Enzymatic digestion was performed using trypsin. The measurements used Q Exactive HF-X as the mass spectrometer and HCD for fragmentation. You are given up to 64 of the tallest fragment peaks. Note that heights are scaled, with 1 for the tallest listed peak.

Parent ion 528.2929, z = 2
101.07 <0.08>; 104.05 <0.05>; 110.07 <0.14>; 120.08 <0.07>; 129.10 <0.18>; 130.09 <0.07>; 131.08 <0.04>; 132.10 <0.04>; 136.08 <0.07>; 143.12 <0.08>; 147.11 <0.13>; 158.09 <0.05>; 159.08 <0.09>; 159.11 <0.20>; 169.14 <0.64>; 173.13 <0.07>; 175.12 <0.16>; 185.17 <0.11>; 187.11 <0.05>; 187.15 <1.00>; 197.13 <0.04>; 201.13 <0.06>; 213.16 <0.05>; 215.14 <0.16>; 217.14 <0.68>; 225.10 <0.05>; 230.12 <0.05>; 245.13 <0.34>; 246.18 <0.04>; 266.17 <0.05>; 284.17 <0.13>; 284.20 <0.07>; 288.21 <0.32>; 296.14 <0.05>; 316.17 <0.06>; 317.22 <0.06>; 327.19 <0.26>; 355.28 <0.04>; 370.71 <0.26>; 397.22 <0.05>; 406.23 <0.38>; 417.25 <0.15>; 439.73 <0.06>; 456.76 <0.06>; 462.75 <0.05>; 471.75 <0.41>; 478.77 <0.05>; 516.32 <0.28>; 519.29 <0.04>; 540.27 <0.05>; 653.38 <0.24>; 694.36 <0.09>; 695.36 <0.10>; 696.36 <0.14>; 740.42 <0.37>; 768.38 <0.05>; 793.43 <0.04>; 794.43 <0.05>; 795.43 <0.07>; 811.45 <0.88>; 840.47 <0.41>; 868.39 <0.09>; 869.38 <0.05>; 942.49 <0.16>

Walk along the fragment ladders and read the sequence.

The precursor m/z of 528.2929 at charge 2+ translates to a neutral mass of 1054.571 Da.

We read the y series from the C-terminus, starting from water plus a proton (19.018):
y1 175.12: +156.10 = R
y2 288.21: +113.09 = L/I
y3 417.25: +129.04 = E
y4 516.32: +99.07 = V
y5 653.38: +137.06 = H
y6 740.42: +87.04 = S
y7 811.45: +71.03 = A
y8 942.49: +131.04 = M
Going from the last y ion to the whole peptide (MH+): 113.09 = L/I

The b ladder begins at 1.007 (a proton) and is read from the N-terminus:
b2 245.13: +244.12 = a gap that fits F + P, or L/I + M (order open)
b3 316.17: +71.04 = A
b5 540.27: +224.10 = a gap that fits H + S (order open)
b7 768.38: +228.11 = a gap that fits D + L/I, or E + V, or M + P (order open)
From the end of the b ladder to the whole peptide (MH+, less water): 269.19 = a gap that fits L/I + R (order open)

The matched peptide is LMASHVELR, calculated mass 1054.559 Da. The steps do not tell L from I, so the letters chosen there are not shown by the ladders.

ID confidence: firm
Interpreted peaks: 104.05 = imm(M), 110.07 = imm(H), 131.08 = int AS-CO, 158.09 = y1-NH3, 159.08 = int AS, 175.12 = y1, 217.14 = a2, 225.10 = int SH, 245.13 = b2, 288.21 = y2, 296.14 = int ASH, 316.17 = b3, 327.19 = y5++, 370.71 = y6++, 406.23 = y7++, 417.25 = y3, 462.75 = y8-H2O++, 471.75 = y8++, 516.32 = y4, 540.27 = b5, 653.38 = y5, 740.42 = y6, 768.38 = b7, 793.43 = y7-H2O, 794.43 = y7-NH3, 811.45 = y7, 942.49 = y8